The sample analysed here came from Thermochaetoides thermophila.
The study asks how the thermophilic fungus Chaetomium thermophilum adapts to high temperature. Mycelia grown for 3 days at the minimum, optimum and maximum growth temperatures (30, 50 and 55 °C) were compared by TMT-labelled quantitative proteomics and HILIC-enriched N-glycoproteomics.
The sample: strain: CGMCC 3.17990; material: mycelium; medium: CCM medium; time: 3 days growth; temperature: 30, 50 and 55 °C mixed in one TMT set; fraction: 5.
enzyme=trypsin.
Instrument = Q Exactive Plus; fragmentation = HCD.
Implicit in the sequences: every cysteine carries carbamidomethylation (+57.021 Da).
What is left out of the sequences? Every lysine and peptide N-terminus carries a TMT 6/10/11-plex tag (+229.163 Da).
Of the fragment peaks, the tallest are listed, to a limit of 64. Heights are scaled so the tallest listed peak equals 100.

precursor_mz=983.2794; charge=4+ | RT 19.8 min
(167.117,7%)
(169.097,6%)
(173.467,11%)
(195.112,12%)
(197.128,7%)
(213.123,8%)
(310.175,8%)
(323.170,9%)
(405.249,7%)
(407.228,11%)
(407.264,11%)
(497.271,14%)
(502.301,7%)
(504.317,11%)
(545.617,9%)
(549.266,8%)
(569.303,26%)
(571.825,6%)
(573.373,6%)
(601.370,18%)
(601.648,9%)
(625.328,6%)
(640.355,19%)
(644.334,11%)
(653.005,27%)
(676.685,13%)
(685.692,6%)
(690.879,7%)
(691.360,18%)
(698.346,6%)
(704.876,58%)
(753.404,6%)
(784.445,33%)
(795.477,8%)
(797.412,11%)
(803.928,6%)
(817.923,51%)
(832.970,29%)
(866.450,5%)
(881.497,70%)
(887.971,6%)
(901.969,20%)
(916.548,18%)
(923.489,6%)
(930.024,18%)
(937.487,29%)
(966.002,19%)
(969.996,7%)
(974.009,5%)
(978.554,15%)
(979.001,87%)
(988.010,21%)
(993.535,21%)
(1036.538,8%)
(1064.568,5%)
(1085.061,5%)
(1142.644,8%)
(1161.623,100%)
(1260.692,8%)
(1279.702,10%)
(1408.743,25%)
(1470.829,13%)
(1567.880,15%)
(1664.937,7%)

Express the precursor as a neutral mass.
Neutral mass: 3929.088 Da; formula: (m/z − 1.00728) × 4.

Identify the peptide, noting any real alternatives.
KEAEPEHEPEPAATPPPPPPLVPAPVVEPAPER
Est. probability: 0.99
Could also be: n/a

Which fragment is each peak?
1161.623 y11; 979.001 b14-H2O^2+; 881.497 y17^2+; 704.876 b8^2+; 817.923 b10^2+; 784.445 y15^2+; 832.970 y16^2+; 937.487 b13^2+; 569.303 y5; 1408.743 b8; 993.535 y9; 988.010 b14^2+; 901.969 b12^2+; 640.355 b7^2+; 930.024 y18^2+; 601.370 int PPPPLV; 916.548 b4; 691.360 b15^3+; 978.554 y19^2+; 1567.880 y15; 497.271 y9^2+; 1470.829 y14; 195.112 int PP; 407.264 int PPLV; 504.317 int PPPLV; 797.412 y7; 1279.702 b7; 545.617 b10^3+; 601.648 b12^3+; 1036.538 b15^2+; 1260.692 y12; 1142.644 b6; 405.249 int PPPL; 502.301 int PPPPL; 167.117 int PP-CO; 1664.937 y16; 197.128 int VP; 753.404 b9^2+; 169.097 int PA; 698.346 y6; 625.328 b13^3+; 571.825 b6^2+; 1064.568 y10; 866.450 b11^2+; 1085.061 b16^2+

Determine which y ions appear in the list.
y5, y6, y7, y9, y10, y11, y12, y14, y15, y16, y17, y18 and y19.

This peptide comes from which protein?
Putative myosin I binding protein (CTHT_0037770, G0S869, Chaetomium thermophilum), residues 77 to 109.

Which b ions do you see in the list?
b4, b6, b7, b8, b9, b10, b11, b12, b13, b14, b15 and b16.

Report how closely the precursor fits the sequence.
-2.4 ppm, based on a calculated m/z of 983.2818.